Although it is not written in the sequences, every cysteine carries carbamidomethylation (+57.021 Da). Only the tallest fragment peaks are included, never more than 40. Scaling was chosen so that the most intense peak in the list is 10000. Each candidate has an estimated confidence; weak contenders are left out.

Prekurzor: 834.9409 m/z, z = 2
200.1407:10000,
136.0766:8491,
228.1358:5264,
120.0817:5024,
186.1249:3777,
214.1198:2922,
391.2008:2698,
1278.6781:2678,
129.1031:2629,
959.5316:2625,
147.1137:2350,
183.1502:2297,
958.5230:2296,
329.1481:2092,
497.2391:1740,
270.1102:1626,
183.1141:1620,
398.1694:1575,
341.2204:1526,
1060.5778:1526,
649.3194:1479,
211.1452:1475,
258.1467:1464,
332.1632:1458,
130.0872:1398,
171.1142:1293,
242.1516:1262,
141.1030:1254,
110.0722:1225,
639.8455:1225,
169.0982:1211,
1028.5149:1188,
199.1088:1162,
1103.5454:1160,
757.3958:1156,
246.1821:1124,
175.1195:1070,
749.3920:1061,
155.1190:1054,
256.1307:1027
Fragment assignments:
  147.1137 y1
  246.1821 y2
  1278.6781 y11
  639.8455 y11++
  228.1358 b2
  391.2008 b3
  129.1031 y1-H2O
  130.0872 y1-NH3
  200.1407 a2
  270.1102 internal PGD
  398.1694 internal PGDQ
  497.2391 internal PGDQV
  120.0817 immonium F
  136.0766 immonium Y
Peptide call: NLYPGDQVFIFEVK (probable, 90%)
Modifications: none
Theoretical neutral mass: 1667.8559 Da
Mass error: +6.8 ppm
Explained intensity: 53%
Backbone bonds with an ion: 4 of 13
Protein match: Dck1p (DCK1, A0A1D8PH11)
Protein positions: 34-47
Measured neutral mass: 1667.867 Da
Residues whose order the peaks leave open: N1-L2, P4-E12

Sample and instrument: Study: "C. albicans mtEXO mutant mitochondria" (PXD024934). Source organism: Candida albicans. Experimental condition: material: isolated mitochondria; extract: FASP trypsin digest. Enzymatic digestion was performed using trypsin. MS/MS on LTQ Orbitrap Elite, fragmentation by HCD.